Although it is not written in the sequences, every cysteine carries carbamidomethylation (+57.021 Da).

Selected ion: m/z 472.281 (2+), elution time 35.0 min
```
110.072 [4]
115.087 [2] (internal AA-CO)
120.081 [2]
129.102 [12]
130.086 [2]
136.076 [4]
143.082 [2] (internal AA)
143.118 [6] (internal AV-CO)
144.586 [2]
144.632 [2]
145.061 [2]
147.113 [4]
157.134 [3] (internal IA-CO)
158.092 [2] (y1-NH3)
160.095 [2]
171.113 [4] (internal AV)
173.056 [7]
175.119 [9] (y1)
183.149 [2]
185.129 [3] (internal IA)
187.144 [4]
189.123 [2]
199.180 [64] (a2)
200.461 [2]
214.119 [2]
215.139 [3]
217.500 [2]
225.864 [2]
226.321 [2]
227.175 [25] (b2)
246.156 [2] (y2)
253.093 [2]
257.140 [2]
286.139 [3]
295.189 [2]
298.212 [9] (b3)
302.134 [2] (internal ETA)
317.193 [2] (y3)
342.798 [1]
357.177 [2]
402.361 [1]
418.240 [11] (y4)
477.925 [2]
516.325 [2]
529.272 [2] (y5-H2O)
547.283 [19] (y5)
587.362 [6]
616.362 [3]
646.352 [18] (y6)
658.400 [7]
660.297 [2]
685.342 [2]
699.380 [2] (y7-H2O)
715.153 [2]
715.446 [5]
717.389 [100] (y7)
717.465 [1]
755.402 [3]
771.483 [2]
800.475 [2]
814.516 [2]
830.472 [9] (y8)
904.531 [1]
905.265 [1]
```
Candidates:
1. IIAVETAAR	0.99
Mods: none | Elemental formula: C41H74N12O13 | Calculated monoisotopic mass: 942.5498 Da | Backbone bonds with an ion: 8 of 8 | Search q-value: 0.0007 | Protein: 60S ribosomal protein L28 (A0A0F7SGH5) | Location: 97-105 | Organism: Phaffia rhodozyma | Order not shown by the fragments: none

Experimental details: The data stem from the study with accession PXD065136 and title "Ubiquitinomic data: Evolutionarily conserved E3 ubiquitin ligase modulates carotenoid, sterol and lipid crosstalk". Sample origin: Phaffia rhodozyma. Experimental condition: strain: CBS 6938; genotype: wild type; material: cells; time: 12 h culture; extract: K-ε-GG ubiquitin remnant peptide enrichment. Peptides were produced with trypsin as the protease. Instrument: Q Exactive HF-X (fragmentation by HCD).